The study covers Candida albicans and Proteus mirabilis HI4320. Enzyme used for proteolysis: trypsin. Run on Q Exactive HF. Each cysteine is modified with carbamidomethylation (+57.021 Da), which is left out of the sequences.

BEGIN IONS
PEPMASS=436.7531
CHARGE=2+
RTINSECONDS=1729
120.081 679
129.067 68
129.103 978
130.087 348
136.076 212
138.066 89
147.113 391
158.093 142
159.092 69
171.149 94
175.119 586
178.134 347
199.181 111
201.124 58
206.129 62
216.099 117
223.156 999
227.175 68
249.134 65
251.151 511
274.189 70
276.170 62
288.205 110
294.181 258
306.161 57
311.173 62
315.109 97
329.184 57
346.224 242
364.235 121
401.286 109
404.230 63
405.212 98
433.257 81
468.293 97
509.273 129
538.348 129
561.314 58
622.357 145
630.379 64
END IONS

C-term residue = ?
K = lysine.

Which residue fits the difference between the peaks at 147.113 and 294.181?
That is a gap of 147.068, so it matches phenylalanine (F) (residue mass 147.068).

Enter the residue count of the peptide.
The peptide is 7 residues long.

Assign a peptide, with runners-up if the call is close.
1. HILSQFK (confidence 98%)

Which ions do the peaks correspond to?
223.156 a2, 129.103 y1-H2O, 120.081 F immonium, 251.151 b2, 147.113 y1, 130.087 y1-NH3, 294.181 y2, 346.224 b3-H2O, 622.357 y5, 509.273 y4, 364.235 b3, 216.099 int. SQ, 199.181 int. IL-CO, 405.212 y3-NH3, 433.257 b4-H2O, 227.175 int. IL, 404.230 y3-H2O, 276.170 y2-H2O, 311.173 int. LSQ-H2O, 561.314 b5-H2O, 201.124 int. LS, 329.184 int. LSQ

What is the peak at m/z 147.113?
The signal at m/z 147.113 is annotated y1: the last residue (K), charge 1+.

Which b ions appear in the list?
b2 and b3.